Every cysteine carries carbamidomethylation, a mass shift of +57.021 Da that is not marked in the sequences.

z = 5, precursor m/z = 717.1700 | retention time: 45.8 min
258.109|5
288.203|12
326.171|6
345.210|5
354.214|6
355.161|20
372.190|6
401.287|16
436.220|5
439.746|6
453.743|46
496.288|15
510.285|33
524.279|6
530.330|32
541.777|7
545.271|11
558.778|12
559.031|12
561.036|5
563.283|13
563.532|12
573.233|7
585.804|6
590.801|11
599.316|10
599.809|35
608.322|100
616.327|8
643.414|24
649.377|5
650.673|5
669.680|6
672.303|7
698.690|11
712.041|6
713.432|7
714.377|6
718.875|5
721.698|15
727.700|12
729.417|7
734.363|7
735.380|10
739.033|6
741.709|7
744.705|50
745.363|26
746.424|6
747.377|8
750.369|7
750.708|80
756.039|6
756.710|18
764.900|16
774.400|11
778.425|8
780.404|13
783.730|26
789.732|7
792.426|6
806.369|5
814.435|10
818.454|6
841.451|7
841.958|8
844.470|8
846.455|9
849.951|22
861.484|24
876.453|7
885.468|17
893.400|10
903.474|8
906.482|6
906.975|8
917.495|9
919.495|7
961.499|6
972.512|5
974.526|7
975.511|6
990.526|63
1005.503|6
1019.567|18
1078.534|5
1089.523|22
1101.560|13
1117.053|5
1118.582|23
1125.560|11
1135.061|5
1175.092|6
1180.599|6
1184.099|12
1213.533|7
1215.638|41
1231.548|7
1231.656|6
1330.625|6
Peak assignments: {"y9 2+": 608.322, "y7": 990.526, "b7 2+": 453.743, "y9": 1215.638, "y9-NH3 2+": 599.809, "b8 2+": 510.285, "y4": 530.330, "y6": 861.484, "y5": 643.414, "y8": 1118.582, "internal-PQE": 355.161, "b8": 1019.567, "b20 3+": 756.710, "y3": 401.287, "y8-NH3": 1101.560, "b19 3+": 727.700, "y2": 288.203, "b21 2+": 1184.099, "b18 3+": 698.690, "y9-H2O 2+": 599.316, "b12 2+": 735.380, "b10 2+": 616.327, "b6": 778.425, "b15 2+": 906.975, "b14 2+ 13C": 841.958, "internal-PQEW(diox)": 573.233, "b21 3+": 789.732, "b14 2+": 841.451, "b21-H2O 2+": 1175.092, "b16 2+": 975.511, "internal-IPD": 326.171, "b7": 906.482, "b17 3+": 669.680, "y7-H2O": 972.512, "internal-EQ": 258.109, "b16 3+": 650.673, "b5": 649.377, "y19-NH3 2+": 1117.053}
What it could be: {"IREIHEQIPDTHLVMHGSSSVPQEW(diox)LEIIR": "90%"}
Modifications: dioxidation on W25; Matched intensity: 50%; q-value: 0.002

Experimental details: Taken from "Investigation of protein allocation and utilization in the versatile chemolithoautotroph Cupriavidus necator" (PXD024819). The origin of the sample is Cupriavidus necator H16. Sample details: strain: H16 (DSM 428); genome: GCA_000009285.2; material: whole cells; setting: chemostat steady state; medium: minimal medium, ammonium limitation (fructose carbon source); dilution rate: 0.20 per hour. Digestion enzyme: trypsin. Spectra from Q Exactive HF, fragmentation method HCD.